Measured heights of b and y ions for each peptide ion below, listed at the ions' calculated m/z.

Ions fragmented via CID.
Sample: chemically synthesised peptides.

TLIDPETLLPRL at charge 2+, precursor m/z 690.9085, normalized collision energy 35
215.14 20 b2
328.22 13 b3
385.26 50 y3
443.25 24 b4
469.79 33 y8++
498.34 39 y4
527.30 9 y9++
540.30 61 b5
583.84 20 y10++
611.42 35 y5
625.36 100 b11++
669.35 9 b6
712.47 7 y6
770.39 9 b7
841.51 2 y7
883.48 26 b8
938.57 72 y8
996.56 35 b9
1053.59 46 y9
1093.61 2 b10
1166.68 26 y10
1249.72 2 b11

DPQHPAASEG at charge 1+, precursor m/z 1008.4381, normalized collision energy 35
363.15 2 y4
478.20 6 b4
531.24 16 y6
646.29 1 b6
668.30 17 y7
717.33 9 b7
796.36 2 y8
804.36 9 b8
893.41 100 y9
933.41 14 b9